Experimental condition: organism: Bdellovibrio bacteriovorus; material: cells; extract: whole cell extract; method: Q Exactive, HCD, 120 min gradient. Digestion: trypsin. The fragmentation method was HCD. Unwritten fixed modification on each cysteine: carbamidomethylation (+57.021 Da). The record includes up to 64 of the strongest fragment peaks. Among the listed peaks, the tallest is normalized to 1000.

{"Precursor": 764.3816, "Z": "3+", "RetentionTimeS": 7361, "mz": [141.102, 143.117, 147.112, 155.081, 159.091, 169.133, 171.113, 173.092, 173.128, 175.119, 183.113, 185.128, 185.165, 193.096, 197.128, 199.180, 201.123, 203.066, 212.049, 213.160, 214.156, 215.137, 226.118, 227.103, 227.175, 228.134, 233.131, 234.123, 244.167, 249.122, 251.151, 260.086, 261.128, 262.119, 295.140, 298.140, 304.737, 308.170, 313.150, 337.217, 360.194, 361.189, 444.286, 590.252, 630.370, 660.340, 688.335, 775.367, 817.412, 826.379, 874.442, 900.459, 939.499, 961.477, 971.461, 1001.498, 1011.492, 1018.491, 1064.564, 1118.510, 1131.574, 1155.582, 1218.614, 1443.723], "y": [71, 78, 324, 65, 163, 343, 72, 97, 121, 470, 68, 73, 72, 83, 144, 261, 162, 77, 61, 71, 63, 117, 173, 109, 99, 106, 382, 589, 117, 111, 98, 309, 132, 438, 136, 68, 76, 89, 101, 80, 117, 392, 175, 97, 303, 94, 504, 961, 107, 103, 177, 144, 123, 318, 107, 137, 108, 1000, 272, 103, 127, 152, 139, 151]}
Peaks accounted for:
175.119 y1
688.335 y6
775.367 y7
874.442 y8
961.477 y9
1018.491 y10
1131.574 y11
1218.614 y12
1443.723 y14
262.119 b2
361.189 b3
234.123 a2
143.117 int LG-CO
155.081 int AT-H2O
171.113 int LG
173.092 int AT
173.128 int SL-CO
183.113 int SL-H2O
197.128 int TL-H2O
201.123 int SL
215.137 int TL
226.118 int PQ
228.134 int NI
295.140 int PQS-H2O
313.150 int PQS
Proposed peptide: NFVSATLDPQSLGSVSGNINDR (prob. 0.99)
PTMs: none | Elemental formula: C96H155N29O36 | Taxon: Bdellovibrio bacteriovorus | Neutral mass: 2290.123 Da | Order taken from the database: N1-F2, S4-D8, P9-Q10, G17-D21